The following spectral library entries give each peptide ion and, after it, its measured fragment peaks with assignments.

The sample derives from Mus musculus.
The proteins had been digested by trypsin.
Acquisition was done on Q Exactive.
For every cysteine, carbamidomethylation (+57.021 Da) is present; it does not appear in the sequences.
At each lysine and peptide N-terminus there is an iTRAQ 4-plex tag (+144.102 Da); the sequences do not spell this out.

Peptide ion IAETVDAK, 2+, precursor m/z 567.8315
(110.0710 6)
(136.0760 5)
(144.1060 2)
(145.1080 44) (intact tag)
(163.1190 2)
(173.1280 2)
(175.1190 3)
(185.1290 1)
(201.0870 3) (AE internal)
(202.1300 2)
(207.1380 2)
(228.1820 4)
(230.1980 10) (a1)
(244.1770 1)
(246.1930 1)
(258.1930 14) (b1)
(278.1740 1)
(284.1240 2) (AET-H2O internal)
(290.2120 1)
(291.2140 41) (y1)
(301.1990 4)
(302.1350 4) (AET internal)
(305.1400 2)
(316.1500 3) (TVD internal)
(329.2300 6) (b2)
(360.2480 1)
(361.2500 3)
(362.2520 100) (y2)
(376.1770 3)
(390.2820 1)
(402.2470 3)
(403.2050 3)
(404.2100 4)
(404.2980 1)
(419.2740 2)
(430.2790 5) (a3)
(458.2730 15) (b3)
(477.2790 24) (y3)
(515.2940 2)
(529.3210 1)
(530.3060 3)
(535.2960 2)
(539.2730 2)
(541.3100 10) (b4-H2O)
(547.3310 2)
(558.8310 3) (p-H2O++)
(559.3210 10) (b4)
(576.3480 10) (y4)
(640.3780 3) (b5-H2O)
(641.3200 3)
(645.3120 2)
(658.3890 2) (b5)
(677.3950 17) (y5)
(773.4170 12) (b6)
(788.4270 4) (y6-H2O)
(804.3820 2)
(806.4390 8) (y6)
(844.4520 2) (b7)
(859.4630 4) (y7-H2O)
(877.4750 29) (y7)
(925.4870 1)
(972.5480 3)
(989.5460 2)
(990.5600 24)
Confidence: almost certain, 99%

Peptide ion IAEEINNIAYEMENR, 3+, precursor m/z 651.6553
(120.0810 6)
(136.0760 27) (imm. Y)
(145.1080 8) (intact tag)
(158.0920 4) (y1-NH3)
(159.0910 4)
(175.1190 19) (y1)
(195.0400 4)
(200.1390 5) (IN-CO internal)
(207.1130 10) (AY-CO internal)
(212.0660 8)
(228.1340 6) (IN internal)
(229.0930 8) (NN internal)
(230.1980 4) (a1)
(235.1080 6) (AY internal)
(239.0950 4)
(258.1930 10) (b1)
(261.0890 5) (EM internal)
(265.1180 7) (YE-CO internal)
(272.1340 8) (y2-NH3)
(289.1620 24) (y2)
(291.2140 4)
(293.1130 9) (YE internal)
(318.6960 8)
(324.1180 4)
(325.1500 4)
(329.2300 6) (b2)
(341.0160 4)
(355.0700 5)
(359.0280 17)
(364.1490 9) (AYE internal)
(383.1660 5)
(391.1780 12)
(393.2960 12)
(407.2330 4)
(418.2050 5) (y3)
(455.2160 7)
(456.2340 8)
(458.2730 25) (b3)
(464.7460 11)
(491.1960 5)
(504.2590 8)
(532.2180 5) (y4-NH3)
(549.2440 30) (y4)
(554.3650 7)
(559.3230 7) (a4)
(585.3090 5)
(587.3160 100) (b4)
(617.3620 5)
(629.3180 4)
(660.2760 7) (y5-H2O)
(672.4070 4) (a5)
(678.2870 28) (y5)
(682.3890 6) (b5-H2O)
(700.4000 41) (b5)
(786.4480 4) (a6)
(813.4540 5)
(814.4430 39) (b6)
(841.3500 54) (y6)
(895.3640 4) (y7-NH3)
(900.4860 5) (a7)
(911.4580 10) (b7-NH3)
(912.3870 98) (y7)
(928.4850 42) (b7)
(1025.4670 6) (y8)
Confidence: almost certain, 99%